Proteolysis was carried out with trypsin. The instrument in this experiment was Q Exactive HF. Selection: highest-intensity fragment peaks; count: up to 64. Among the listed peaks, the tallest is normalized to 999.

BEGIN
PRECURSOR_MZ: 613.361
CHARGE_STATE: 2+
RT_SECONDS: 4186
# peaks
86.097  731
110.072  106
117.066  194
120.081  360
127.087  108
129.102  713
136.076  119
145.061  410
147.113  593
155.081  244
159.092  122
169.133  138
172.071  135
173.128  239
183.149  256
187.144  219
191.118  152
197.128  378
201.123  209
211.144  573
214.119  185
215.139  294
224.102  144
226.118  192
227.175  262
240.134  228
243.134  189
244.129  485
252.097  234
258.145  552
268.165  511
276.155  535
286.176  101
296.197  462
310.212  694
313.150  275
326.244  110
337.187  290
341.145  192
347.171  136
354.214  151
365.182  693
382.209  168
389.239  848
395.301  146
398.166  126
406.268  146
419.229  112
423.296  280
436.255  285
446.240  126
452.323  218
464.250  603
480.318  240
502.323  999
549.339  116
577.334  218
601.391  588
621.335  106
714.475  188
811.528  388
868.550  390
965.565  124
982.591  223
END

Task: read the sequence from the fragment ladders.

With a charge of 2+, the precursor at m/z 613.361 amounts to 1224.707 Da as a neutral molecule.

From the C-terminus, the y series, with water plus one proton (19.018) as its origin:
y1 147.113: +128.095 = K
y2 276.155: +129.042 = E
y3 389.239: +113.084 = L/I
y4 502.323: +113.084 = L/I
y5 601.391: +99.068 = V
y6 714.475: +113.084 = L/I
y7 811.528: +97.053 = P
y8 868.550: +57.022 = G
y9 982.591: +114.041 = N
From the last y ion to the whole peptide (MH+): 243.12 = tentatively D + K, or R + S, order unknown

Start at 1.007 (a proton) and follow the b series from the N-terminus:
b2 145.061: +144.054 = tentatively G + S, order unknown
b3 244.129: +99.068 = V

Result: <gap 144.054>VNGPLVLLEK, incomplete where a mass is shown. Any L could be I.

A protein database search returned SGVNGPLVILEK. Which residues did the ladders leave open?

144.054 = SG (calculated 144.053)
Calculated mass 1224.708 Da; observed 1224.707 Da.

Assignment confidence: 0.99
Assigned peaks:
86.097: Imm-L/I
117.066: a2
127.087: GP-CO internal
129.102: y1-H2O
145.061: b2
147.113: y1
155.081: GP internal
172.071: NG internal
183.149: PL-CO internal
211.144: PL internal
214.119: VN internal
215.139: LE-CO internal
226.118: b3-H2O
227.175: IL internal
243.134: LE internal
244.129: b3
258.145: y2-H2O
268.165: GPL internal
276.155: y2
310.212: PLV internal
326.244: LVI internal
341.145: b4-NH3
382.209: NGPL internal
389.239: y3
398.166: b5-NH3
406.268: y7 2+
423.296: PLVI internal
502.323: y4
601.391: y5
714.475: y6
811.528: y7
868.550: y8
965.565: y9-NH3
982.591: y9